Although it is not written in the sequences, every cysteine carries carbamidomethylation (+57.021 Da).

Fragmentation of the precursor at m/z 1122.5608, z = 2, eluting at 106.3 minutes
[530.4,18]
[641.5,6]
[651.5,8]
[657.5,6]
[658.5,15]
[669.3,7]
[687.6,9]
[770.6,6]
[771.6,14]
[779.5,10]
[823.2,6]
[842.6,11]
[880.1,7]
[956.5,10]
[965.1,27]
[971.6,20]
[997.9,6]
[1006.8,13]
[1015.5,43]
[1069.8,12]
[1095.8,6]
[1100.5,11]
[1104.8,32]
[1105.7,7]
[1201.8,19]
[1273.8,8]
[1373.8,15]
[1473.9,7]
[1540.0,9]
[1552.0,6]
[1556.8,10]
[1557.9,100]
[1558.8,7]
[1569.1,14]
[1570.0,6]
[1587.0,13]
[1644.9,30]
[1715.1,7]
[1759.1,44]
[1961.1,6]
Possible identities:
1. TLTGINSPSGDTEEAIQFVEK(+8), probability 99%
Chemical formula: C90[13C]6H154N22[15N]2O37 | Theoretical neutral mass: 2243.1049 Da | Precursor error: +1.0 ppm | Backbone bonds with an ion: 14 of 20 | Measured neutral mass: 2243.107 Da
Fragment matches: 530.4 = y4, 658.5 = y5 +Q, 771.6 = y6 +I, 842.6 = y7 +A, 971.6 = y8 +E, 1100.5 = y9 +E, 1201.8 = y10 +T, 1373.8 = y12 +GD, 1557.9 = y14 +PS, 779.5 = y14++, 1644.9 = y15 +S, 823.2 = y15++, 1759.1 = y16 +N, 880.1 = y16++, 965.1 = y18++ +GI, 1015.5 = y19++ +T, 1273.8 = b13, 1473.9 = b15 +EA, 1587.0 = b16 +I, 1715.1 = b17 +Q, 1961.1 = b19 +FV, 641.5 = y5-NH3, 1540.0 = y14-H2O, 770.6 = y14-H2O++, 1006.8 = y19-H2O++, 687.6 = b7 or y12++, 1558.8 = y14 isotope

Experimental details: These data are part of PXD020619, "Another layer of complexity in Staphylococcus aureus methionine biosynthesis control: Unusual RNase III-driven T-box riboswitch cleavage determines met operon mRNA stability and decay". The biological material was derived from Staphylococcus aureus subsp. aureus str. Newman. The study examines how a T-box riboswitch and RNase III/RNase J-mediated RNA decay control the methionine biosynthesis operon metICFE-mdh in Staphylococcus aureus. For proteomics, bacteria grown in chemically defined medium without methionine were given methionine and sampled over time, both for label-free protein quantification and for protein half-life determination by a SILAC-style heavy/light arginine and lysine medium switch. The peptides result from digestion with trypsin. Peptides were fragmented with CID. Expect fragment mass errors of up to 0.5 m/z.